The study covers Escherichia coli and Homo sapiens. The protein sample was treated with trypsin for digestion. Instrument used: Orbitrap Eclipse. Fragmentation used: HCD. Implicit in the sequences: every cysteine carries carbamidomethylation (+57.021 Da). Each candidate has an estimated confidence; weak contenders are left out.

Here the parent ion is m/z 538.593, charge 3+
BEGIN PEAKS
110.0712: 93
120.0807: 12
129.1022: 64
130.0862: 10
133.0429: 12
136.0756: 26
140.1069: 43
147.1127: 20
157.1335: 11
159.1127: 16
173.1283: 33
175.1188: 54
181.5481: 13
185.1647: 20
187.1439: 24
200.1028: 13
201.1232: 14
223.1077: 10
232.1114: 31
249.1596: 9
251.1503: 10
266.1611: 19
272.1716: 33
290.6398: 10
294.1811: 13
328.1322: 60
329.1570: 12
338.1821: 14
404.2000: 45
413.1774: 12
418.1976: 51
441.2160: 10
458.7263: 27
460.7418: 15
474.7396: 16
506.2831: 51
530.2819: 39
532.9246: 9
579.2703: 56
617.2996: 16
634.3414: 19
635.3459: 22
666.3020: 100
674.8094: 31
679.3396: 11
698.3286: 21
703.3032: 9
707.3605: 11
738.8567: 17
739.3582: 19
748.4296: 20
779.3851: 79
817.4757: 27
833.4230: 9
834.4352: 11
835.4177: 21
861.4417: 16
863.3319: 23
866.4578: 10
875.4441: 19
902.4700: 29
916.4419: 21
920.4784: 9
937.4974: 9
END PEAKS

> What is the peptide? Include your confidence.
  HKN(deam)MSVHLSPCFR - almost certain, 98%

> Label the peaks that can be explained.
- 110.07: immonium H
- 120.08: immonium F
- 133.04: immonium C(cam)
- 175.12: y1
- 266.16: b2
- 338.18: internal HLS
- 418.20: b7++
- 458.73: y7++
- 474.74: b8++
- 579.27: y4
- 617.30: y10++
- 666.30: y5
- 674.81: y11++
- 698.33: b6
- 738.86: y12++
- 739.36: y12++ 13C
- 779.39: y6
- 916.44: y7

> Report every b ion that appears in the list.
b2, b6, b7 and b8.